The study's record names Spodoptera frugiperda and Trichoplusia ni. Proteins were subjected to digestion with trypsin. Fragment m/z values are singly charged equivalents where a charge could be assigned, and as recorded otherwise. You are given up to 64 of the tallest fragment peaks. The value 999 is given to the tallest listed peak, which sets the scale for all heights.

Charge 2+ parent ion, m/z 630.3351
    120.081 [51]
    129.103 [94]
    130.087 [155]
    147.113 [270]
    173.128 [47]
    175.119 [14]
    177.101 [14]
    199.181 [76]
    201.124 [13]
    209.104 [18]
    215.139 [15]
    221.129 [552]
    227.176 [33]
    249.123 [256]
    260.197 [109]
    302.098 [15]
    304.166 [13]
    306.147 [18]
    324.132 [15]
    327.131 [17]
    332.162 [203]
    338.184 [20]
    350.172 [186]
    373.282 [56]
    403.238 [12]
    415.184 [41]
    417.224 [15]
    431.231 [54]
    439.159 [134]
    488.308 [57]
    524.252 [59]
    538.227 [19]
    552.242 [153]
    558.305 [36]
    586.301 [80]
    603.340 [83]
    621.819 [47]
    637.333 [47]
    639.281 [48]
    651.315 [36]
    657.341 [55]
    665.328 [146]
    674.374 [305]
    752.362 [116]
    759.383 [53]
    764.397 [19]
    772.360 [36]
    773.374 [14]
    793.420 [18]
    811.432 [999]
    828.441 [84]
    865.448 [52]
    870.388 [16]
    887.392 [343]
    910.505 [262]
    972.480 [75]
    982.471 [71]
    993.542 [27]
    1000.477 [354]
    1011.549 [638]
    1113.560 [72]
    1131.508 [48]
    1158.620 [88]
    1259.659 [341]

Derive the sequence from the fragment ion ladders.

From precursor m/z 630.3351 and charge 2+, the neutral mass comes to 1258.656 Da.

y series, read from the C-terminus, starting from water plus a proton (19.018):
y1 147.113: +128.095 = K
y2 260.197: +113.084 = L/I
y3 373.282: +113.085 = L/I
y4 488.308: +115.026 = D
y5 603.340: +115.032 = D
y6 674.374: +71.034 = A
y7 811.432: +137.058 = H
y8 910.505: +99.073 = V
y9 1011.549: +101.044 = T
y10 1158.620: +147.071 = F
Spacing between the final y ion and MH+: 101.04 = T

For the b series, read from the N-terminus and start from a proton (1.007):
b2 249.123: +248.116 = possibly F + T (order not shown)
b3 350.172: +101.049 = T
b5 586.301: +236.129 = possibly H + V (order not shown)
b6 657.341: +71.040 = A
b7 772.360: +115.019 = D
b8 887.392: +115.032 = D
b9 1000.477: +113.085 = L/I
b10 1113.560: +113.083 = L/I
Gap between the last b ion and the whole peptide (MH+, less water): 128.09 = K

So the match is TFTVHADDLIK, and its mass works out to 1258.656 Da. The mass differences alone cannot distinguish L from I.

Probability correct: 99%
Peak labels: y7 at 811.432, y9 at 1011.549, a2 at 221.129, b9 at 1000.477, b8 at 887.392, p at 1259.659, y6 at 674.374, y1 at 147.113, y8 at 910.505, b2 at 249.123, b3-H2O at 332.162, b3 at 350.172, y1-NH3 at 130.087, internal-HADD at 439.159, y2 at 260.197, y1-H2O at 129.103, y10 at 1158.620, y5 at 603.340, b5 at 586.301, internal-LI-CO at 199.181, a9 at 972.480, b10 at 1113.560, b9-H2O at 982.471, y4 at 488.308, y3 at 373.282, b6 at 657.341, b4-H2O at 431.231, F immonium at 120.081, p-NH3^2 at 621.819, internal-TV-CO at 173.128, internal-ADDL at 415.184, a5 at 558.305, b7 at 772.360, internal-LI at 227.176, y9-H2O at 993.542, internal-TVH at 338.184, internal-HA at 209.104, y7-H2O at 793.420, internal-ADD at 302.098, internal-HAD at 324.132, internal-TV at 201.124